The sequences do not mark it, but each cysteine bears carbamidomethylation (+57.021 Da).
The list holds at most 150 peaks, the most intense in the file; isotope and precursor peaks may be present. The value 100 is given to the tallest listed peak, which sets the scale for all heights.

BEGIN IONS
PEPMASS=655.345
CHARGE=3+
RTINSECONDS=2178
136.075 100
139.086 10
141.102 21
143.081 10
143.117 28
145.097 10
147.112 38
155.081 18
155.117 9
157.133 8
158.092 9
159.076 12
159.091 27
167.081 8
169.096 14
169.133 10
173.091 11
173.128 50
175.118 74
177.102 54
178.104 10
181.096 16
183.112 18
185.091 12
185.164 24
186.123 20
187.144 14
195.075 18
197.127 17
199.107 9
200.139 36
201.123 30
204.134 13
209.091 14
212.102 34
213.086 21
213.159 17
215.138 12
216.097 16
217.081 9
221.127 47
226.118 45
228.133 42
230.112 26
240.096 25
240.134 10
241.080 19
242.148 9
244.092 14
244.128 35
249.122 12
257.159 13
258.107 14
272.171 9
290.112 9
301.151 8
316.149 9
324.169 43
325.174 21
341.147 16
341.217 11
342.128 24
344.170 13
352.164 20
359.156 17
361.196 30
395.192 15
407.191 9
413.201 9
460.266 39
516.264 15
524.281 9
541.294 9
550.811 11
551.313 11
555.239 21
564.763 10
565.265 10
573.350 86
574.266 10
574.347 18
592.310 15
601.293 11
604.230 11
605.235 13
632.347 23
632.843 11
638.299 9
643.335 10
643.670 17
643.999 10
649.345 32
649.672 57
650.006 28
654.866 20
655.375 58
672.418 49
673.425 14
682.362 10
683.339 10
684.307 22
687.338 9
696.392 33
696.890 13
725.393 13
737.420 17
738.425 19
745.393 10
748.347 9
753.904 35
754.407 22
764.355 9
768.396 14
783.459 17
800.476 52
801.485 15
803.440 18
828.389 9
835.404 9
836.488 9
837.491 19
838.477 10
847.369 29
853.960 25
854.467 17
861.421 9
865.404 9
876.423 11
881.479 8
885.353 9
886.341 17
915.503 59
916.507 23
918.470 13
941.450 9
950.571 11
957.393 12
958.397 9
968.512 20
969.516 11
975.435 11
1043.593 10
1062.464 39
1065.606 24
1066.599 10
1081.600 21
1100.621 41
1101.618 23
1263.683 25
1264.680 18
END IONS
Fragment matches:
- 175.118: y1
- 361.196: y2
- 460.266: y3
- 573.350: y4
- 672.418: y5
- 800.476: y6
- 915.503: y7
- 1043.593: y8
- 1100.621: y9
- 550.811: y9^2
- 1263.683: y10
- 632.347: y10^2
- 696.392: y11^2
- 753.904: y12^2
- 803.440: y13^2
- 853.960: y14^2
- 258.107: b2
- 359.156: b3
- 158.092: y1-NH3
- 344.170: y2-NH3
- 745.393: y12-NH3^2
- 240.096: b2-H2O
- 241.080: b2-NH3
- 341.147: b3-H2O
- 342.128: b3-NH3
- 555.239: b5-H2O
- 683.339: b6-H2O
- 516.264: b9-H2O^2
- 574.266: b10-NH3^2
- 638.299: b11-NH3^2
- 687.338: b12-H2O^2
- 230.112: a2
- 649.345: p-H2O^3
- 649.672: p-NH3^3
- 173.128: int. TV-CO
- 183.112: int. TV-H2O
- 185.164: int. VL-CO
- 186.123: int. GK
- 200.139: int. QV-CO
- 201.123: int. TV
- 213.159: int. VL
- 216.097: int. DQ-CO
- 228.133: int. QV
- 244.092: int. DQ
- 244.128: int. DK
- 301.151: int. GKD
- 316.149: int. TVD
- 341.217: int. QVL
- 407.191: int. DKY
- 136.075: immonium Y
- 159.091: immonium W
- 551.313: y9^2 M+1
- 632.843: y10^2 M+1
- 650.006: p-NH3^3 M+1
- 673.425: y5 M+1
- 696.890: y11^2 M+1
- 754.407: y12^2 M+1
- 801.485: y6 M+1
- 854.467: y14^2 M+1
- 916.507: y7 M+1
- 1101.618: y9 M+1
- 1264.680: y10 M+1
Interpretation: QETVDKYGKDQVLVWR
P(correct): 99%
Mods: none | Share of listed intensity explained: 53% | Backbone bonds with an ion: 14 of 15 | Residues the ladder does not order: Q1-E2

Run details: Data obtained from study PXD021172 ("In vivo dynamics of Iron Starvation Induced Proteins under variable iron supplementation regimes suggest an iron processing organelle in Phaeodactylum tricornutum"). Sample from Phaeodactylum tricornutum. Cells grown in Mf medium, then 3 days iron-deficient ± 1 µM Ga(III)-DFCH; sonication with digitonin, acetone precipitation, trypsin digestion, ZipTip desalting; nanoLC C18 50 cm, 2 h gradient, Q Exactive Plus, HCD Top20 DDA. The protease used was trypsin. The peptides were measured on Q Exactive Plus.